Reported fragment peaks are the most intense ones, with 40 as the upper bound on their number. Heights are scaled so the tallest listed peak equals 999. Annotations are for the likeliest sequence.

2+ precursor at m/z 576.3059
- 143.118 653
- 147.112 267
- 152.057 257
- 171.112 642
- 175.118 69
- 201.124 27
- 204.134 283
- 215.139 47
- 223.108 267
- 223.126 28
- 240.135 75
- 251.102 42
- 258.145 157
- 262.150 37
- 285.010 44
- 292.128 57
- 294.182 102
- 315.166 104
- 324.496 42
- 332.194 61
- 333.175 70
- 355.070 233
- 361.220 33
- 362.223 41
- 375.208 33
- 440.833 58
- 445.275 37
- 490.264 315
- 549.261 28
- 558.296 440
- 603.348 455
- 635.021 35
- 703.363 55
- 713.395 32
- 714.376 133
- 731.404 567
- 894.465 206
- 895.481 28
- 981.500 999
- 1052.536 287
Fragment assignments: [(175.118, "y1 +R"), (262.150, "y2 +S"), (361.220, "y3 +V"), (490.264, "y4 +E"), (603.348, "y5 +I"), (731.404, "y6 +Q"), (894.465, "y7 +Y"), (981.500, "y8 +S"), (1052.536, "y9 +A"), (171.112, "b2 +VA"), (258.145, "b3 +S"), (549.261, "b5 +YQ"), (713.395, "y6-H2O"), (714.376, "y6-NH3"), (240.135, "b3-H2O"), (143.118, "a2"), (223.108, "int(SY-CO)"), (251.102, "int(SY)"), (292.128, "int(YQ)")]
First choice: VASYQIEVSR (near certain)
Modifications: none | Monoisotopic mass: 1150.5982 Da | Precursor mass error: -0.9 ppm | Bonds covered: 9 of 9 | Precursor neutral mass: 1150.597 Da

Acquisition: Species: Caenorhabditis elegans. Digestion: trypsin. Which instrument? Q Exactive. Processing: isotope clusters collapsed and converted to charge 1; other peaks left as measured.